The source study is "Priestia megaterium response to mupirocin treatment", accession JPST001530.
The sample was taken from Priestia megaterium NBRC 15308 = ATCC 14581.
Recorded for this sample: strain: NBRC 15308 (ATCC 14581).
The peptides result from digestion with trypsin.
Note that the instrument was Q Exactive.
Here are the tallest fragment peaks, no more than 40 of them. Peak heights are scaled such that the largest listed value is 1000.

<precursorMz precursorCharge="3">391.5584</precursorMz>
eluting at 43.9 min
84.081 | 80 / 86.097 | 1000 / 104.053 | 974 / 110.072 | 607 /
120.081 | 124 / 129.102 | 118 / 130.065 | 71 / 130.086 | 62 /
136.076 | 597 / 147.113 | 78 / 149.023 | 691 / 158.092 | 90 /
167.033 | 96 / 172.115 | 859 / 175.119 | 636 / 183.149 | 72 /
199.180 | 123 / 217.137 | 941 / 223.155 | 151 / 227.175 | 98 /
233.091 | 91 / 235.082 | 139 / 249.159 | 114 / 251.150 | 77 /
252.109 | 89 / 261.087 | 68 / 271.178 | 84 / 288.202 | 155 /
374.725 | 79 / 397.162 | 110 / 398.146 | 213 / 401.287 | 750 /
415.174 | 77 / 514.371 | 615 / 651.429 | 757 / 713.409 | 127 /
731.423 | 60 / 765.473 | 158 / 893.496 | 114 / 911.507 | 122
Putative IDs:
1. MIYNHILIR | 0.99
Modifications: none | Elemental formula: C54H89N15O12S | Error: -0.2 ppm | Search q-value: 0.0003 | Protein match: Probable tRNA sulfurtransferase (thiI, A0A0B6AMI7) | Organism: Priestia megaterium
Assigned peaks:
84.081 | 80 "none" / 86.097 | 1000 "immonium L/I" / 104.053 | 974 "immonium M" / 110.072 | 607 "immonium H" /
120.081 | 124 "none" / 129.102 | 118 "none" / 130.065 | 71 "none" / 130.086 | 62 "none" /
136.076 | 597 "immonium Y" / 147.113 | 78 "none" / 149.023 | 691 "none" / 158.092 | 90 "y1-NH3" /
167.033 | 96 "none" / 172.115 | 859 "none" / 175.119 | 636 "y1" / 183.149 | 72 "none" /
199.180 | 123 "int. IL-CO" / 217.137 | 941 "a2" / 223.155 | 151 "int. HI-CO" / 227.175 | 98 "int. IL" /
233.091 | 91 "none" / 235.082 | 139 "none" / 249.159 | 114 "none" / 251.150 | 77 "int. HI" /
252.109 | 89 "int. NH" / 261.087 | 68 "none" / 271.178 | 84 "y2-NH3" / 288.202 | 155 "y2" /
374.725 | 79 "y6-NH3²⁺" / 397.162 | 110 "none" / 398.146 | 213 "none" / 401.287 | 750 "y3" /
415.174 | 77 "int. YNH" / 514.371 | 615 "y4" / 651.429 | 757 "y5" / 713.409 | 127 "none" /
731.423 | 60 "none" / 765.473 | 158 "y6" / 893.496 | 114 "none" / 911.507 | 122 "y7-NH3"